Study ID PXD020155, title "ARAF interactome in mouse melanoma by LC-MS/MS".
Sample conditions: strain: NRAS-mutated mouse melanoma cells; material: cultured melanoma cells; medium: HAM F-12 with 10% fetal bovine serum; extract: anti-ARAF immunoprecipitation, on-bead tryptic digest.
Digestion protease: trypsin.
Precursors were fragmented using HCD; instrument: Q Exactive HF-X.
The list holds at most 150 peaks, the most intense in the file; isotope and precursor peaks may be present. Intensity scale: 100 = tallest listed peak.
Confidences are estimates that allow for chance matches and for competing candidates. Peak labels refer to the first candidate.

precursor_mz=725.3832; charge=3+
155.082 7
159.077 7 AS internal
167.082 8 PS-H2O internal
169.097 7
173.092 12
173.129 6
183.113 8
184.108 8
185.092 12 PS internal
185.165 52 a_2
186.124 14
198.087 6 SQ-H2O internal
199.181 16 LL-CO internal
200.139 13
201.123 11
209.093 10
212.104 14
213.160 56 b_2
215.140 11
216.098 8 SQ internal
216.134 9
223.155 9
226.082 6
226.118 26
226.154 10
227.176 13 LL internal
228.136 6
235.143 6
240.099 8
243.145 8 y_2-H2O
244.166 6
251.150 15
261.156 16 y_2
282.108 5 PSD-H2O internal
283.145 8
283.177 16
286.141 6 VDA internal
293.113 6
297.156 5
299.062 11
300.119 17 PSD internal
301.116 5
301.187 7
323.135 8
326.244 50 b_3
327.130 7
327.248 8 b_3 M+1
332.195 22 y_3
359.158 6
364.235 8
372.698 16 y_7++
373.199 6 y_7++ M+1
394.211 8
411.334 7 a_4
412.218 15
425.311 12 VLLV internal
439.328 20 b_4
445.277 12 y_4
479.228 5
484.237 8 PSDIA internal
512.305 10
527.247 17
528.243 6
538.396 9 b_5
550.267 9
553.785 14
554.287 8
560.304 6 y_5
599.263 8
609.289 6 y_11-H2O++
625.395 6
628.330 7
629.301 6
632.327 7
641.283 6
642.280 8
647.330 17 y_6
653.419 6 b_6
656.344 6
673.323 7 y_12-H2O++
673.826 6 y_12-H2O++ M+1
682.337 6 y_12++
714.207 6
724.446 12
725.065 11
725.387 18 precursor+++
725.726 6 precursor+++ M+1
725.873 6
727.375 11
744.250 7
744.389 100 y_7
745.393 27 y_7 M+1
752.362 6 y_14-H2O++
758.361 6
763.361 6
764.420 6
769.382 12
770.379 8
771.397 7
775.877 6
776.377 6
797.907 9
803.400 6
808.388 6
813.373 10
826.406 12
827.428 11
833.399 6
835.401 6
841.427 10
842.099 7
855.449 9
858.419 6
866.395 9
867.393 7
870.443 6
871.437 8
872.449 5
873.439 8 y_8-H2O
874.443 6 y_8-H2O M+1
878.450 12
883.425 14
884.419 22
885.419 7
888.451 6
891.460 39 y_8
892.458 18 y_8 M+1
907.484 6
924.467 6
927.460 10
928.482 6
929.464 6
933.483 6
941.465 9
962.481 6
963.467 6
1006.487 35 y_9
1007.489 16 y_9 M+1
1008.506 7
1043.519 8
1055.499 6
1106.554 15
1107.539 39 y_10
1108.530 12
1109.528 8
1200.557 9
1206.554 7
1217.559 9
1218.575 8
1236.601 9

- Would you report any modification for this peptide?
  No, there is none to report.

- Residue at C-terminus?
  Lysine, written K.

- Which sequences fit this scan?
  IVLLVDASQQTDFPSDIANK
Certainty: 99%

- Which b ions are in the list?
  b2, b3, b4, b5 and b6.